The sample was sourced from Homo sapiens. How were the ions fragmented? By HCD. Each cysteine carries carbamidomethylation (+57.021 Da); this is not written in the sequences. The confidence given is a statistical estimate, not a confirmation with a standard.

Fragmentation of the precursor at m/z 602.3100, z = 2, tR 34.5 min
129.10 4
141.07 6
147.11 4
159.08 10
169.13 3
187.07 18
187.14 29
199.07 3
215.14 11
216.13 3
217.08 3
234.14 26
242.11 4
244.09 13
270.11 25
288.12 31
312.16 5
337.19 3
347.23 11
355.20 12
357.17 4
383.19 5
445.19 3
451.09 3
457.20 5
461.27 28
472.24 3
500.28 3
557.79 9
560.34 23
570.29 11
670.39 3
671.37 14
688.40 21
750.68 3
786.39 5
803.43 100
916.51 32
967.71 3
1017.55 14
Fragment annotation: 129.10 is y1-H2O; 147.11 is y1; 159.08 is a2; 187.07 is b2; 187.14 is int. TL-CO; 199.07 is int. DT-H2O; 215.14 is int. TL; 216.13 is y2-H2O; 217.08 is int. DT; 234.14 is y2; 244.09 is int. N[Deamidated]Q; 270.11 is b3-H2O; 288.12 is b3; 347.23 is y3; 357.17 is int. LN[Deamidated]Q; 383.19 is b4-H2O; 457.20 is int. N[Deamidated]QVN; 461.27 is y4; 500.28 is y9-H2O++; 557.79 is y10-H2O++; 560.34 is y5; 670.39 is y6-H2O; 671.37 is y6-NH3; 688.40 is y6; 786.39 is y7-NH3; 803.43 is y7; 916.51 is y8; 1017.55 is y9
Best match: ADTLN[Deamidated]QVNISK
ID confidence: probable
Not ruled out: -
Modifications: deamidation on N5 | Precursor error: -7.3 ppm | Explained intensity: 89% | Backbone bonds with an ion: 9 of 10 | Precursor neutral mass: 1202.605 Da